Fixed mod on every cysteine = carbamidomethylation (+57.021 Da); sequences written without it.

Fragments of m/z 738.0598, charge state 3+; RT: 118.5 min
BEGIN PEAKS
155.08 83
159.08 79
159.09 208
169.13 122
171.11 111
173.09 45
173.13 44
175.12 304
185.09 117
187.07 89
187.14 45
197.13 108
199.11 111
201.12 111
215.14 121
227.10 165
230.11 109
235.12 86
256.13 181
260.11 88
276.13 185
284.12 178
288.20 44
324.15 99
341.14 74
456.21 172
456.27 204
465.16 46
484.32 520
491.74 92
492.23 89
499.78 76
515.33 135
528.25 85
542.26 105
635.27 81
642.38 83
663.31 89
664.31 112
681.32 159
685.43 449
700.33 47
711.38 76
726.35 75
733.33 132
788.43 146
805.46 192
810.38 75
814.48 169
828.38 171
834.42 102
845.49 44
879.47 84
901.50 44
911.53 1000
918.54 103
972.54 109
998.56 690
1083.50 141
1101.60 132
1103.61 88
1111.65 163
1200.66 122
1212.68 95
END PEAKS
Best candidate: QTAGPPEFTATLSPEGLVQLR
Posterior probability: 0.99
Elemental formula: C98H158N26O32
Calculated monoisotopic mass: 2211.1535 Da
Mass error: +1.8 ppm
Explained intensity: 61%
Bond coverage: 13 of 20
Protein: OmpA domain protein (SPO3631, Q5LMD3)
Protein positions: 348-368
Residues whose order the peaks leave open: Q1-T2, A3-P5, P6-E7, T9-A10, G16-L17, V18-Q19
Peak identities: int(GP) 155.08; int(EG-CO) 159.08; int(GL) 171.11; int(TA) 173.09; int(LS-CO) 173.13; y1 175.12; int(SP) 185.09; int(EG) 187.07; int(TL-CO) 187.14; int(TL-H2O) 197.13; int(PE-CO) 199.11; int(LS) 201.12; int(TL) 215.14; int(PE) 227.10; b2 230.11; b3-NH3 284.12; y2 288.20; int(PPE) 324.15; b4-NH3 341.14; y8++ 456.27; y9++ 499.78; y4 515.33; b7-H2O 663.31; b7 681.32; y6 685.43; b8-H2O 810.38; y7 814.48; b8 828.38; y16++ 879.47; y8 911.53; y9 998.56; b11-H2O 1083.50; y10 1111.65; y11 1212.68

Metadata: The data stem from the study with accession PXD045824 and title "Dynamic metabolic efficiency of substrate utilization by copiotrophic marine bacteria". Species listed for the study: Alteromonas macleodii and Ruegeria pomeroyi DSS-3. Experimental condition: strain: DSS-3; material: cells; medium: acetate. Protease for the digest: trypsin. Mass spectrometer used: Orbitrap Fusion.